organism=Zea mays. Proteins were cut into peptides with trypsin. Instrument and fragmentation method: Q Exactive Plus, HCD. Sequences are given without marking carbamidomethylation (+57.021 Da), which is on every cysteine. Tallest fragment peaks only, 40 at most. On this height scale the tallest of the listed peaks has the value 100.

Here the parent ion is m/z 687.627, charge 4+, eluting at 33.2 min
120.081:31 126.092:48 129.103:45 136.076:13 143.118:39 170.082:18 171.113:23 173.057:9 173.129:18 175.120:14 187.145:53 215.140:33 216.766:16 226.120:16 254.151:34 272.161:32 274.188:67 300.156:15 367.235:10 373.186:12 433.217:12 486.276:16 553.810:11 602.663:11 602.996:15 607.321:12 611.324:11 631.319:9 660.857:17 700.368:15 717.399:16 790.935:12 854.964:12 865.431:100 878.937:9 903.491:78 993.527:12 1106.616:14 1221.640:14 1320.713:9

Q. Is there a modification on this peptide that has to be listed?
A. Yes, the peptide has malonylation on K8.

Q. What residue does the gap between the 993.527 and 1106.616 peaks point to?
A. The difference is 113.089, which corresponds to leucine or isoleucine (L/I), residue mass 113.084.

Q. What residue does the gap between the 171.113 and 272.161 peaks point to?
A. Delta = 101.048; match: threonine (T) (residue mass 101.048).

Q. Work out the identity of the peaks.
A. 120.081 immonium F, 143.118 a2, 171.113 b2, 175.120 y1, 187.145 internal-LT-CO, 215.140 internal-LT, 226.120 internal-PGA, 254.151 b3-H2O, 272.161 b3, 274.188 y2, 367.235 b4-H2O, 373.186 internal-PGAF, 433.217 y7++, 486.276 internal-PGAFL, 553.810 y9++, 602.663 y16+++, 602.996 y16+++ 13C, 611.324 y10++, 631.319 y5, 660.857 y11++, 717.399 y12++, 790.935 y13++, 854.964 y15++, 865.431 y7, 903.491 y16++, 993.527 y8, 1106.616 y9, 1221.640 y10, 1320.713 y11

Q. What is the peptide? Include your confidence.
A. GLTLTLEK[+86.0004]PGAFLVDLKPHNQDVR, 99%

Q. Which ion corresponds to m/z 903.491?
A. The m/z 903.491 peak is y16++, meaning the last 16 residues (PGAFLVDLKPHNQDVR), charge 2+.